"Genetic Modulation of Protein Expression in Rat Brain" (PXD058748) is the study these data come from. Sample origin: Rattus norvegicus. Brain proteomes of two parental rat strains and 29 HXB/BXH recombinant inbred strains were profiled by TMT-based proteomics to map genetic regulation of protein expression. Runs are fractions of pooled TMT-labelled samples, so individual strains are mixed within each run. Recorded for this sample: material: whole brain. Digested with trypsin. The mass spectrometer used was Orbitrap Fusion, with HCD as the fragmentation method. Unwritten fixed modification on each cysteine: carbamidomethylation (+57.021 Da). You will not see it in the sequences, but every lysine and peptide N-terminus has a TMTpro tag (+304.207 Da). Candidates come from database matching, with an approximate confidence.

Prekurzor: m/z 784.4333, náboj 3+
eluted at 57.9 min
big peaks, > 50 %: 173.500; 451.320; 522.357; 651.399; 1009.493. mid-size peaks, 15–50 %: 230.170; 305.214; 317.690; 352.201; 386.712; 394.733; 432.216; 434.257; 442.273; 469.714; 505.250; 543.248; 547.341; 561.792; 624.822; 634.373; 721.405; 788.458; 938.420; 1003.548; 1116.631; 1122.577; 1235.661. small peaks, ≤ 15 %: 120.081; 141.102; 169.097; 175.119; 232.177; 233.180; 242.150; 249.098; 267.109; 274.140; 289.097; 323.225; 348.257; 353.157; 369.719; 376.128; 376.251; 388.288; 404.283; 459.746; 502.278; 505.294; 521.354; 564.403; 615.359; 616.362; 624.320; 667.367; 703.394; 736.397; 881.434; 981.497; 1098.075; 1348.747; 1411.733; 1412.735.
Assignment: ELSSCQLLISQHEAK
How sure: very high
Formula: C89[13C]14H173N23[15N]4O32S
Calculated monoisotopic mass: 2350.2812 Da
Error: -1.3 ppm
Bond coverage: 13 of 14
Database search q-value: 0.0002
From protein: Kinesin heavy chain isoform 5A (Kif5a, Q6QLM7)
Organism: Rattus norvegicus
Precursor neutral mass: 2350.278 Da
Stretches of unproven order: S10-Q11
Identified fragments:
y1	451.320
y2	522.357
y3	651.399
y4	788.458
y4^2	394.733
y6	1003.548
y6^2	502.278
y7	1116.631
y8^2	615.359
b1	434.257
b2	547.341
b3	634.373
b4	721.405
b5	881.434
b6	1009.493
b7	1122.577
b8	1235.661
b9	1348.747
y3-NH3^2	317.690
b3-H2O	616.362
b4-H2O	703.394
a6	981.497
QL internal	242.150
HE-H2O internal	249.098
HE internal	267.109
CQ internal	289.097
SQH internal	353.157
SCQ internal	376.128
intact tag	305.214